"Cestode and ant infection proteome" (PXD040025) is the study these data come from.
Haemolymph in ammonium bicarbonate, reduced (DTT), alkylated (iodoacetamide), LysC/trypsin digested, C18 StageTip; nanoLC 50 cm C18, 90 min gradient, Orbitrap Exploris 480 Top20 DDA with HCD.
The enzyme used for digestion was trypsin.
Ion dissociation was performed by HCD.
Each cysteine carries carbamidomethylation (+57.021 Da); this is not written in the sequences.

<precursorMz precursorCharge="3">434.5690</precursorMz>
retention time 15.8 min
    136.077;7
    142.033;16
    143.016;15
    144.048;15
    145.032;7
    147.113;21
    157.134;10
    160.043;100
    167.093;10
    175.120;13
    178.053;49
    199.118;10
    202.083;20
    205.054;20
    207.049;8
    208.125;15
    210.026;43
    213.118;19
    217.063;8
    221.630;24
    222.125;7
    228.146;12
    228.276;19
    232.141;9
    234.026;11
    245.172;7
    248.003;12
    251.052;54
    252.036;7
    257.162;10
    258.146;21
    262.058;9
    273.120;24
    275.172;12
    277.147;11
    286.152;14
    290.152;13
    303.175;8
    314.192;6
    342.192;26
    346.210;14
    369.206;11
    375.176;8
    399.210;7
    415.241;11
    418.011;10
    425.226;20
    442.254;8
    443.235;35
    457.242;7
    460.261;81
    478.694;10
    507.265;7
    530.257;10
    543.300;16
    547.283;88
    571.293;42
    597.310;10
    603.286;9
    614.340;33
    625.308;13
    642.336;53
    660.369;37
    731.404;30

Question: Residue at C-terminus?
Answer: That is lysine (K).

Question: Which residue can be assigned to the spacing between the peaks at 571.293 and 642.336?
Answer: The two peaks differ by 71.043; this matches alanine (A), residue mass 71.037.

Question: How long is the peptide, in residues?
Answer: Number of residues: 12.

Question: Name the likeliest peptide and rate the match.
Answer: RANTQAISNAQK - confident, 99%

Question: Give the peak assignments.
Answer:
| m/z | ion |
|---|---|
| 147.11 | y1+ |
| 213.12 | b4-H2O++ |
| 222.13 | b4++ |
| 228.15 | b2+ |
| 257.16 | y2-H2O+ |
| 258.15 | y2-NH3+ |
| 273.12 | int(SNA) |
| 275.17 | y2+ |
| 277.15 | b5-H2O++ |
| 286.15 | b5++ |
| 314.19 | a3+ |
| 342.19 | b3+ |
| 346.21 | y3+ |
| 369.21 | b7-H2O++ |
| 415.24 | a4+ |
| 425.23 | b4-H2O+ |
| 443.24 | b4+ |
| 530.26 | y5-NH3+ |
| 543.30 | a5+ |
| 547.28 | y5+ |
| 571.29 | b5+ |
| 614.34 | a6+ |
| 625.31 | b6-NH3+ |
| 642.34 | b6+ |
| 660.37 | y6+ |
| 731.40 | y7+ |

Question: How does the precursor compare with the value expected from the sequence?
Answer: With a calculated m/z of 434.5689, the error comes to +0.3 ppm.

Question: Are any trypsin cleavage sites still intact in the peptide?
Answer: Total missed: 1 (after R1).

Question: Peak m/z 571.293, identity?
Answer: At m/z 571.293: b5+, corresponding to the first 5 residues (RANTQ), charge 1+.